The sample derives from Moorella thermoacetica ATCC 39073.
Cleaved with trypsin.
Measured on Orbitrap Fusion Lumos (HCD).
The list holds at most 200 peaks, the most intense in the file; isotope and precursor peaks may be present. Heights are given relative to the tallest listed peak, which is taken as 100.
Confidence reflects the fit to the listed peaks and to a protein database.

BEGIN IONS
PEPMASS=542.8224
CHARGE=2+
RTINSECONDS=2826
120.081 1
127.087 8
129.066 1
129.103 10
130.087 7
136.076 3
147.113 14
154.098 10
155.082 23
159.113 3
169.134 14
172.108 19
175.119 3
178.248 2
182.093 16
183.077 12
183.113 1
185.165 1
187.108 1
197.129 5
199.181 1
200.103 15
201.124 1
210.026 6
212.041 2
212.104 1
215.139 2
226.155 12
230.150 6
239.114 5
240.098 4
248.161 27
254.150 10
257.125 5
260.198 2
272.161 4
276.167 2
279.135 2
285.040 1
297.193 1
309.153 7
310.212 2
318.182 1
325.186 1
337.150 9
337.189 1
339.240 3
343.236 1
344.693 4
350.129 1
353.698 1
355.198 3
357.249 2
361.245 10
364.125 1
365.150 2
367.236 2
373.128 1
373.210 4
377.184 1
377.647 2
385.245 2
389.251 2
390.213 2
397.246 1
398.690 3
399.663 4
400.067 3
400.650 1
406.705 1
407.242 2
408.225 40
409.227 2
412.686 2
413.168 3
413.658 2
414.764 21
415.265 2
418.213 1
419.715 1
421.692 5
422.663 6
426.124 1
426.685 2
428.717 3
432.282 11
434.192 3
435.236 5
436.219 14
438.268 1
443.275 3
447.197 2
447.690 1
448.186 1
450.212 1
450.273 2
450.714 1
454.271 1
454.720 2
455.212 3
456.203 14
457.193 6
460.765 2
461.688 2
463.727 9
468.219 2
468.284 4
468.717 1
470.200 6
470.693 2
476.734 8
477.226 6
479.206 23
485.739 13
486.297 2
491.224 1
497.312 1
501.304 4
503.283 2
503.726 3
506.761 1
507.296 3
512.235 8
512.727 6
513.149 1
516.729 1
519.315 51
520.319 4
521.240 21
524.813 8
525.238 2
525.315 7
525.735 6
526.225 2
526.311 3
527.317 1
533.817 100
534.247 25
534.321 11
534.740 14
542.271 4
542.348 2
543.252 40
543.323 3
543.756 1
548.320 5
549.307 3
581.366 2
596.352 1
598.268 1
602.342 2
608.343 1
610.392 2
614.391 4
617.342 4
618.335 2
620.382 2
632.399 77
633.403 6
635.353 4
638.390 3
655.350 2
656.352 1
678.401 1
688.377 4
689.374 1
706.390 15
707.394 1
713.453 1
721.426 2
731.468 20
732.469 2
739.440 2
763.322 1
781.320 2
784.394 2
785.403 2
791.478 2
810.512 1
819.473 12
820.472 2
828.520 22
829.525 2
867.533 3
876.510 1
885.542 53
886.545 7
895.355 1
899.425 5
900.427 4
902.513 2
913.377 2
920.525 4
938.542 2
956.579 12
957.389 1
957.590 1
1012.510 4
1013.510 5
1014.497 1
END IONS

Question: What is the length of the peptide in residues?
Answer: 11 residues in total.

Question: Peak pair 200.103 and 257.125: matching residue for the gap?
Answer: The separation is 57.022, consistent with glycine (G) at residue mass 57.021.

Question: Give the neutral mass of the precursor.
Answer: With 1.00728 as the proton mass, (m/z − 1.00728) × 2 = 1083.630 Da.

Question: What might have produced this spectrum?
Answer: QAGPVLSALTK (prob. 99%)

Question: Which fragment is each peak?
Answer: [(147.113, "y1"), (248.161, "y2"), (361.245, "y3"), (432.282, "y4"), (519.315, "y5"), (632.399, "y6"), (731.468, "y7"), (828.520, "y8"), (414.764, "y8^2+"), (885.542, "y9"), (443.275, "y9^2+"), (956.579, "y10"), (200.103, "b2"), (257.125, "b3"), (129.103, "y1-H2O"), (130.087, "y1-NH3"), (230.150, "y2-H2O"), (343.236, "y3-H2O"), (501.304, "y5-H2O"), (614.391, "y6-H2O"), (713.453, "y7-H2O"), (810.512, "y8-H2O"), (867.533, "y9-H2O"), (182.093, "b2-H2O"), (183.077, "b2-NH3"), (239.114, "b3-H2O"), (240.098, "b3-NH3"), (337.150, "b4-NH3"), (435.236, "b5-H2O"), (436.219, "b5-NH3"), (548.320, "b6-H2O"), (549.307, "b6-NH3"), (635.353, "b7-H2O"), (706.390, "b8-H2O"), (819.473, "b9-H2O"), (920.525, "b10-H2O"), (172.108, "a2"), (533.817, "parent-H2O^2+"), (127.087, "internal-GP-CO"), (129.066, "internal-AG"), (155.082, "internal-GP"), (169.134, "internal-PV-CO"), (183.113, "internal-LS-H2O"), (197.129, "internal-PV"), (201.124, "internal-LS"), (215.139, "internal-LT"), (254.150, "internal-GPV"), (272.161, "internal-LSA"), (310.212, "internal-PVL"), (325.186, "internal-AGPV"), (367.236, "internal-GPVL"), (373.210, "internal-SALT"), (385.245, "internal-LSAL"), (397.246, "internal-PVLS"), (468.284, "internal-PVLSA"), (581.366, "internal-PVLSAL"), (415.265, "y8^2+ 13C"), (520.319, "y5 13C"), (534.321, "parent-H2O^2+ 13C"), (633.403, "y6 13C"), (707.394, "b8-H2O 13C"), (732.469, "y7 13C"), (820.472, "b9-H2O 13C"), (829.525, "y8 13C"), (886.545, "y9 13C"), (957.590, "y10 13C")]